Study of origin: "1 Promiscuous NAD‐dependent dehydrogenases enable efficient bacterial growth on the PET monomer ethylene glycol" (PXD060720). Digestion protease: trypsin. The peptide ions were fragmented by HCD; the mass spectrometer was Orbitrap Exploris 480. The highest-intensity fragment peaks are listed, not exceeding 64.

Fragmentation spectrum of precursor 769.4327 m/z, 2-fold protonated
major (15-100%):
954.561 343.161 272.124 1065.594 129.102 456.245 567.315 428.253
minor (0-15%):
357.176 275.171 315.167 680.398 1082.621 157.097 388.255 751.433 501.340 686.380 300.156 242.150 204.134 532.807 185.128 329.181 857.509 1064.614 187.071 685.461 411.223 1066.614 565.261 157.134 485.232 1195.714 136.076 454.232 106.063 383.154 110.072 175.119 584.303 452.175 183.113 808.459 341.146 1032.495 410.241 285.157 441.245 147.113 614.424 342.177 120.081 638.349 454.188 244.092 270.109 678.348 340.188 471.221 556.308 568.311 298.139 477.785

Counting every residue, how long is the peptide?
Residues: 16.

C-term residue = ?
K, that is, lysine.

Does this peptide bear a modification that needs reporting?
No modifications to list.

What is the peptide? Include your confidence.
GVDALQPGDALLIAGK
Reliability: 99%

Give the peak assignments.
954.56 → y10
343.16 → b4
272.12 → b3
1065.59 → y11-NH3
129.10 → a2
456.25 → b5
567.32 → internal-PGDALL
428.25 → a5
357.18 → internal-GDAL
275.17 → y3
315.17 → a4
1082.62 → y11
157.10 → b2
388.26 → y4
501.34 → y5
300.16 → internal-DAL
242.15 → internal-LQ
204.13 → y2
532.81 → y11-H2O^2+
185.13 → internal-AL
857.51 → y9
1064.61 → y11-H2O
187.07 → internal-DA
685.46 → y7
157.13 → internal-AL-CO
1195.71 → y12
454.23 → internal-PGDAL
584.30 → b6
341.15 → internal-PGDA
410.24 → internal-ALQP
147.11 → y1
614.42 → y6
244.09 → internal-GDA
270.11 → internal-PGD
556.31 → a6
477.79 → y10^2+

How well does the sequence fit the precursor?
The theoretical m/z is 769.4329, which gives an error of -0.2 ppm.

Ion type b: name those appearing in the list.
b2, b3, b4, b5 and b6.

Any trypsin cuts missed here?
Zero missed sites.